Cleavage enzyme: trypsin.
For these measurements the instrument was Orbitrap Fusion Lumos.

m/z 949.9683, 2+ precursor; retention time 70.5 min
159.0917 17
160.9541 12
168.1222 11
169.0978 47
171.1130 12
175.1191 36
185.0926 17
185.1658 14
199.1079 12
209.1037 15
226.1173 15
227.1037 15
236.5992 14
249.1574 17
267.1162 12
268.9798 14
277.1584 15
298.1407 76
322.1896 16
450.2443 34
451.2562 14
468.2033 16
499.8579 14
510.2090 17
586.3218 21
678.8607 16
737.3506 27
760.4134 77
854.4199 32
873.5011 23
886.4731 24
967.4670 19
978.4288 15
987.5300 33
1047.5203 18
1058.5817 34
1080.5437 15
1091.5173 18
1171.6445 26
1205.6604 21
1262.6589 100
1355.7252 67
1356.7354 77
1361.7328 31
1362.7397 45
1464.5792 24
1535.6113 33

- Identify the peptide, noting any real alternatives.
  {"GMEGYVGFANLPNQVFR": 0.99}

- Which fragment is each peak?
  {"175.1191": "y1", "322.1896": "y2", "760.4134": "y6", "873.5011": "y7", "987.5300": "y8", "1058.5817": "y9", "1205.6604": "y10", "1262.6589": "y11", "1361.7328": "y12", "1362.7397": "y12 M+1"}

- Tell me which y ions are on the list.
  y1, y2, y6, y7, y8, y9, y10, y11 and y12.

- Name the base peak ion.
  The peak at m/z 1262.6589 is the ion y11, which here means the last 11 residues (GFANLPNQVFR), charge 1+.